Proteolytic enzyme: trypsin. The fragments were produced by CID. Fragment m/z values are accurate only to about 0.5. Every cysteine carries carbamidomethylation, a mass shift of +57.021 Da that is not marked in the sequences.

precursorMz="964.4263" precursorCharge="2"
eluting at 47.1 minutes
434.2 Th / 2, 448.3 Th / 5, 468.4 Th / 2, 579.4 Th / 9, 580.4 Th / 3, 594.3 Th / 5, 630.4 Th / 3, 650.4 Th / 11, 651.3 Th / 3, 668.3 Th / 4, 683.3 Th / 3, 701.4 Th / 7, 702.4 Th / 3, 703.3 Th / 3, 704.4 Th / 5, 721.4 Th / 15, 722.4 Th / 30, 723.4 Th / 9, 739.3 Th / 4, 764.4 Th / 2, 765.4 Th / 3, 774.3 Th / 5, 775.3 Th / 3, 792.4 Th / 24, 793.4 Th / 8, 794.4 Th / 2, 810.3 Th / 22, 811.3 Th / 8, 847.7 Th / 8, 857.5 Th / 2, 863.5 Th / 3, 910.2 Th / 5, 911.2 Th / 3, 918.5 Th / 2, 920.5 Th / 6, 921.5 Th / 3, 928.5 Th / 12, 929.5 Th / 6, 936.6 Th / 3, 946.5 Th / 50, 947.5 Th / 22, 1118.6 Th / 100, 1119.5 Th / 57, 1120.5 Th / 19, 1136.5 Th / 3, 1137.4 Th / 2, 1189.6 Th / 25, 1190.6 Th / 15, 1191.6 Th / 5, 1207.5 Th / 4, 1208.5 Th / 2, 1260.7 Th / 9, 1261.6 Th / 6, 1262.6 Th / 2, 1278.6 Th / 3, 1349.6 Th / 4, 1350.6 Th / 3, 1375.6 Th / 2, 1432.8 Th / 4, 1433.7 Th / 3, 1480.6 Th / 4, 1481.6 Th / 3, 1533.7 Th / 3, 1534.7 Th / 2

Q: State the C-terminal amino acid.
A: R, arginine.

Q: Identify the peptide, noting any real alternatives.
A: SFCTGDAAPTGAAAAMLCR (0.99)

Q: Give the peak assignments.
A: y3+ = 448.3; y4+ = 579.4; y5+ = 650.4; y6+ = 721.4; y7+ = 792.4; y8+ = 863.5; y9+ = 920.5; y11+ = 1118.6; y12+ = 1189.6; y13+ = 1260.7; y14+ = 1375.6; y15+ = 1432.8; y16+ = 1533.7; y17++ = 847.7; b6+ = 668.3; b7+ = 739.3; b8+ = 810.3; b12+ = 1136.5; b13+ = 1207.5; b14+ = 1278.6; b15+ = 1349.6; b16+ = 1480.6; y6-NH3+ = 704.4; a4+ = 468.4; y4+ 13C = 580.4; y5+ 13C = 651.3; y7+ 13C = 793.4; b8+ 13C = 811.3; y9+ 13C = 921.5; y11+ 13C = 1119.5; b12+ 13C = 1137.4; y12+ 13C = 1190.6; b13+ 13C = 1208.5; y13+ 13C = 1261.6; b15+ 13C = 1350.6; y15+ 13C = 1433.7; b16+ 13C = 1481.6; y16+ 13C = 1534.7

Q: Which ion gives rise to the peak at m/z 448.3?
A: The ion y3+ gives the peak at m/z 448.3; it corresponds to the last 3 residues (LCR), charge 1+.